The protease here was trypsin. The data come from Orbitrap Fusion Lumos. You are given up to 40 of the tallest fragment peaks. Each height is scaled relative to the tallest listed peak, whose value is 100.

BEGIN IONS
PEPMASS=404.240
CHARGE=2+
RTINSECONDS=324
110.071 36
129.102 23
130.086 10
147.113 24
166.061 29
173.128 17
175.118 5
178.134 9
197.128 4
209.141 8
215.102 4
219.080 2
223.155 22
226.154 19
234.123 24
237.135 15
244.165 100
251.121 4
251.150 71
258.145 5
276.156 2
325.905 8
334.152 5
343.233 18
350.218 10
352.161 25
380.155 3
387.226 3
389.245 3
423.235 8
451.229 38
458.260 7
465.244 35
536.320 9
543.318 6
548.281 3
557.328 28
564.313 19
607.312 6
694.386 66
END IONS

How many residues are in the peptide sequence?
7 residues.

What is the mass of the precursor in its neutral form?
Neutral mass = 2 × (m/z − 1.00728) = 806.465 Da.

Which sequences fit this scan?
LHVDVPK
Reliability: 0.99

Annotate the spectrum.
110.071: imm H
129.102: y(1)-H2O
130.086: y(1)-NH3
147.113: y(1)
197.128: int. VP
209.141: int. HV-CO
215.102: int. VD
223.155: a(2)
226.154: y(2)-H2O
237.135: int. HV
244.165: y(2)
251.150: b(2)
343.233: y(3)
350.218: b(3)
352.161: int. HVD
451.229: int. HVDV
458.260: y(4)
465.244: b(4)
536.320: a(5)
557.328: y(5)
564.313: b(5)
694.386: y(6)

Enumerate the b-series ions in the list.
b2, b3, b4 and b5.

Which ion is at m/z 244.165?
At m/z 244.165: y(2), corresponding to the last 2 residues (PK), charge 1+.

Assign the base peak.
The signal at m/z 244.165 corresponds to y(2), namely the last 2 residues (PK), charge 1+.

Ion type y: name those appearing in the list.
y1, y2, y3, y4, y5 and y6.